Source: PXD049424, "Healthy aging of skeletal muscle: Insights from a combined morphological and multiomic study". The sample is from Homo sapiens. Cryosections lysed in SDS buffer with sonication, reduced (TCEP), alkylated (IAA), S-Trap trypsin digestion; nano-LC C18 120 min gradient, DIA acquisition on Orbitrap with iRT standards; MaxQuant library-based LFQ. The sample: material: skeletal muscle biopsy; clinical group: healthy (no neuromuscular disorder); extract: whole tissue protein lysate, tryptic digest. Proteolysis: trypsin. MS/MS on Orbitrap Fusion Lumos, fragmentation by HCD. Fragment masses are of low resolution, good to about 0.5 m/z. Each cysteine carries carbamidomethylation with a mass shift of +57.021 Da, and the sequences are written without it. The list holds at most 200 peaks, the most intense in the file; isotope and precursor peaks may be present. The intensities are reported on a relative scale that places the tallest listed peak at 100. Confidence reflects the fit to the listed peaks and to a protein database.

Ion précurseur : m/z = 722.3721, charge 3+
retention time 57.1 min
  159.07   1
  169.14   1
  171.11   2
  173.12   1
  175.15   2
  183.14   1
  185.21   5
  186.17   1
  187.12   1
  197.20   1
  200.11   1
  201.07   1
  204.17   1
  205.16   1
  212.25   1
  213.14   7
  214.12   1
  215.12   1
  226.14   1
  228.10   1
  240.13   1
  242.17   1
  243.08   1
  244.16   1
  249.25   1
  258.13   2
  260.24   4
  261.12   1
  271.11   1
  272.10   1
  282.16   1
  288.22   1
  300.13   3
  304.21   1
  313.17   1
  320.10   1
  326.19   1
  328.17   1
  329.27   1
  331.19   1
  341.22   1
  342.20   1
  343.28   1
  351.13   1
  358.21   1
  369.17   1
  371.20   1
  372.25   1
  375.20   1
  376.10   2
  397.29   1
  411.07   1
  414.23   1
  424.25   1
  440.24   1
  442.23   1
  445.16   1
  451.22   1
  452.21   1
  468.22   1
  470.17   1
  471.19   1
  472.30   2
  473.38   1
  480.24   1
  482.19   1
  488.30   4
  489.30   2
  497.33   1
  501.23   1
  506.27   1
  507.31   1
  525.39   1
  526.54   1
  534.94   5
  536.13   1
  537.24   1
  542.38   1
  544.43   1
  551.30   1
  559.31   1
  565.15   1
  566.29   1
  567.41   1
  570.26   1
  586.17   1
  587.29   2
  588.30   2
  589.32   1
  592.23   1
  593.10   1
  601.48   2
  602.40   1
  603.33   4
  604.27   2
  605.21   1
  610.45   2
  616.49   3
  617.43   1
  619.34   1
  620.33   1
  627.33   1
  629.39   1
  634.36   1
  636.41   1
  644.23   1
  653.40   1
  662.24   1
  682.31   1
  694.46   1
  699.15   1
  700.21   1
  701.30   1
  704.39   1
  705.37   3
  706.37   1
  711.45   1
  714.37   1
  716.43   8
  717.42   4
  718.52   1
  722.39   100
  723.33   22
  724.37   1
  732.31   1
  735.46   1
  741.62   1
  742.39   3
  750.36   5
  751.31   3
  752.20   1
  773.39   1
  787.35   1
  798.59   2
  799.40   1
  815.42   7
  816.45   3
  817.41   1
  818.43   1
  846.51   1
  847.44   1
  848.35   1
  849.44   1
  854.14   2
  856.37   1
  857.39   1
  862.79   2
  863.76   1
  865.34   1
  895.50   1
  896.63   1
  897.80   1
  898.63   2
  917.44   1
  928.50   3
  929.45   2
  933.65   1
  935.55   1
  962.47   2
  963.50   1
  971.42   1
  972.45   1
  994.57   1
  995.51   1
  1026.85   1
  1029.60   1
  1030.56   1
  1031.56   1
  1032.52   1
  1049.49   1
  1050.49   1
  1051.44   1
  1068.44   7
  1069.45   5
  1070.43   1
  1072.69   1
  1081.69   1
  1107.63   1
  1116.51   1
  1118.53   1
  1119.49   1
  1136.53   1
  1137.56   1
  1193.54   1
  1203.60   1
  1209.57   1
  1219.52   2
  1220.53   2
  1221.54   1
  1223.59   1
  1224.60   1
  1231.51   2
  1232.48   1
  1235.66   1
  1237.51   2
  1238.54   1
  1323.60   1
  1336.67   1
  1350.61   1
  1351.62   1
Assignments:
- y1 +R, 175.15
- y2 +E, 304.21
- y3 +A, 375.20
- y4 +I, 488.30
- y5 +D, 603.33
- y6 +I, 716.43
- y7 +V, 815.42
- y8 +L, 928.50
- y9 +T, 1029.60
- y11 +SS, 1203.60
- b3 +IRT, 371.20
- b5 +ES, 587.29
- b6 +Y, 750.36
- b7 +P, 847.44
- b7++, 424.25
- b8 +D, 962.47
- b9 +S, 1049.49
- b9++, 525.39
- b10 +S, 1136.53
- b11 +T, 1237.51
- b11++, 619.34
- b12 +L, 1350.61
- y3-NH3, 358.21
- y9-H2O++, 506.27
- b5-NH3, 570.26
- b6-H2O, 732.31
- a2, 242.17
- a3, 343.28
- y4 iso1, 489.30
- y5 iso1, 604.27
- y6 iso1, 717.42
- b6 iso1, 751.31
- y7 iso1, 816.45
- y8 iso1, 929.45
- b8 iso1, 963.50
- y9 iso1, 1030.56
- b10 iso1, 1137.56
- b11 iso1, 1238.54
- b12 iso1, 1351.62
Call: IRTESYPDSSTLVIDIAER
Estimated confidence: secure, 98%
PTMs: none; Elemental formula: C93H153N25O34; Calculated mass: 2164.1012 Da; Error: -3.1 ppm; Precursor neutral mass: 2164.094 Da; Order taken from the database: I1-T3, E4-S5